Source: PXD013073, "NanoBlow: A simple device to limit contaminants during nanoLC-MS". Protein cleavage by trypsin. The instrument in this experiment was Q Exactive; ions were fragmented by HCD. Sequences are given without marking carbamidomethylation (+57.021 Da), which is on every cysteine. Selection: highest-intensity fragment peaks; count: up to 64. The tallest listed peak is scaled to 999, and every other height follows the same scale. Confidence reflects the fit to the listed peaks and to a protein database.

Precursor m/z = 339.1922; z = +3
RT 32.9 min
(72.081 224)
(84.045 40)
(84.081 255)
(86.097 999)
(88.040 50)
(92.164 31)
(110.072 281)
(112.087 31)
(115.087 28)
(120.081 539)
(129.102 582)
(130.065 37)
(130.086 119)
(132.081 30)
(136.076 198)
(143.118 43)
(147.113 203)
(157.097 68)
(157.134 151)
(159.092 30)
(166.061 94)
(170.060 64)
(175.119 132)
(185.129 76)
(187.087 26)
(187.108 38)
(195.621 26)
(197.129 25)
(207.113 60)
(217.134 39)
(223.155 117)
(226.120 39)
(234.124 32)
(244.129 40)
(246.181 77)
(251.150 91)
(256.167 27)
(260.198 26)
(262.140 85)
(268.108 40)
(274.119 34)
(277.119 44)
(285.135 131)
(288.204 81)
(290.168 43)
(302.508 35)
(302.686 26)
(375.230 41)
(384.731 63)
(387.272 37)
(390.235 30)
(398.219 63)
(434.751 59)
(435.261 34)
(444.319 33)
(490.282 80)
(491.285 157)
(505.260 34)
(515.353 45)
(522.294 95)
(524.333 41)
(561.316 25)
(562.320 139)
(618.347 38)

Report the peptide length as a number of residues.
It contains 8 residues.

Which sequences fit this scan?
FHILDKDK (prob. 99%)

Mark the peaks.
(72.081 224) none
(84.045 40) none
(84.081 255) Imm-K-NH3
(86.097 999) Imm-L/I
(88.040 50) Imm-D
(92.164 31) none
(110.072 281) Imm-H
(112.087 31) none
(115.087 28) none
(120.081 539) Imm-F
(129.102 582) y1-H2O
(130.065 37) none
(130.086 119) y1-NH3
(132.081 30) none
(136.076 198) none
(143.118 43) none
(147.113 203) y1
(157.097 68) none
(157.134 151) none
(159.092 30) none
(166.061 94) none
(170.060 64) none
(175.119 132) none
(185.129 76) none
(187.087 26) none
(187.108 38) y3-NH3++
(195.621 26) y3++
(197.129 25) none
(207.113 60) none
(217.134 39) none
(223.155 117) int(HI-CO)
(226.120 39) none
(234.124 32) none
(244.129 40) y2-H2O
(246.181 77) none
(251.150 91) int(HI)
(256.167 27) none
(260.198 26) none
(262.140 85) y2
(268.108 40) none
(274.119 34) none
(277.119 44) none
(285.135 131) b2
(288.204 81) none
(290.168 43) y7+++
(302.508 35) none
(302.686 26) none
(375.230 41) none
(384.731 63) none
(387.272 37) none
(390.235 30) y3
(398.219 63) b3
(434.751 59) y7++
(435.261 34) none
(444.319 33) none
(490.282 80) none
(491.285 157) none
(505.260 34) y4
(515.353 45) none
(522.294 95) none
(524.333 41) none
(561.316 25) none
(562.320 139) none
(618.347 38) y5